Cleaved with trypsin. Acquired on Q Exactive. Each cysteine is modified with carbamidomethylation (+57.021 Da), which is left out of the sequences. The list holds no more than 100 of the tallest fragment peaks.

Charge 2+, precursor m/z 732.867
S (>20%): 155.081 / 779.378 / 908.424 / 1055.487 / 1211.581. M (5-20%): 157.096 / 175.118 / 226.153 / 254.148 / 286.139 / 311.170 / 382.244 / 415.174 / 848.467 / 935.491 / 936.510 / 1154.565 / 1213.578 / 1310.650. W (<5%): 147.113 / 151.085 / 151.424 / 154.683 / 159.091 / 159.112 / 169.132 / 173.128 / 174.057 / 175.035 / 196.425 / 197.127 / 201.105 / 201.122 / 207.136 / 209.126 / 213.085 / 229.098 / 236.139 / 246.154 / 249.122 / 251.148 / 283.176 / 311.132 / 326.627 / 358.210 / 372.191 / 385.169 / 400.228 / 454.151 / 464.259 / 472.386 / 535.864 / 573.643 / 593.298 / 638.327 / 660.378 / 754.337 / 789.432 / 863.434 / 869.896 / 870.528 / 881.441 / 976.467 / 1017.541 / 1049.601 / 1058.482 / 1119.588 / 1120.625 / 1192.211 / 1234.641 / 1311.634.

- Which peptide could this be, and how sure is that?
  #1 GPVGVFEWEAFAR, very strong, 99%

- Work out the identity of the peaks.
  y1 at 175.118 | y2 at 246.154 | y4 at 464.259 | y5 at 593.298 | y6 at 779.378 | y7 at 908.424 | y8 at 1055.487 | y9 at 1154.565 | y10 at 1211.581 | y11 at 1310.650 | b2 at 155.081 | b3 at 254.148 | b4 at 311.170 | b3-H2O at 236.139 | a3 at 226.153 | a4 at 283.176 | internal-VG at 157.096 | internal-PV-CO at 169.132 | internal-PV at 197.127 | immonium W at 159.091

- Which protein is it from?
  Phosphoglycerate kinase 1 (PGK1, P00558), residues 338 to 350.

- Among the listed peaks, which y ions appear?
  y1, y2, y4, y5, y6, y7, y8, y9, y10 and y11.

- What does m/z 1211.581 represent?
  m/z 1211.581 is identified as y10, representing the last 10 residues (GVFEWEAFAR), charge 1+.